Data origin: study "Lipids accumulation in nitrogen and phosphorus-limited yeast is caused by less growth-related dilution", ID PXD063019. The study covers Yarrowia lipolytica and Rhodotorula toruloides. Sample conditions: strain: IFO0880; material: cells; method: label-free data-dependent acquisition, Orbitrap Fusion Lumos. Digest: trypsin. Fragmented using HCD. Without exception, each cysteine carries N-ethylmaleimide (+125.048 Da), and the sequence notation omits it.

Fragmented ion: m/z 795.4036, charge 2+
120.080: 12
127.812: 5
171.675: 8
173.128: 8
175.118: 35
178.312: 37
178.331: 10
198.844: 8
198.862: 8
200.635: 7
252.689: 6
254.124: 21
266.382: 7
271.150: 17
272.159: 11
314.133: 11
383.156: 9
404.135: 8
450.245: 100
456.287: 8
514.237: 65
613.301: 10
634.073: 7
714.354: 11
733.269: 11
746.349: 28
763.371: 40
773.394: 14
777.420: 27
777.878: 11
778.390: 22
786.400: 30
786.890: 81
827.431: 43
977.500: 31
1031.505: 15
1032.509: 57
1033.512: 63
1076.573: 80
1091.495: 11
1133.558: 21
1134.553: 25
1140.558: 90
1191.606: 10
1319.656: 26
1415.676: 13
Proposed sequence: NRQDVTIPTDFQR - confident
Mods: none
Calculated mass: 1588.7958 Da
Share of listed intensity explained: 64%
Bond coverage: 8 of 12
Neutral mass: 1588.793 Da
Residues whose order the peaks leave open: N1-R2, P8-D10, F11-Q12
Marked peaks: 120.080: immonium F, 175.118: y1+, 254.124: b2-NH3+, 271.150: b2+, 314.133: int PTD, 450.245: y3+, 514.237: b4+, 613.301: b5+, 714.354: b6+, 746.349: y6-NH3+, 763.371: y6+, 786.400: parent-H2O++, 786.890: parent-NH3++, 827.431: b7+, 977.500: y8+, 1076.573: y9+, 1140.558: b10+, 1191.606: y10+, 1319.656: y11+, 1415.676: b12+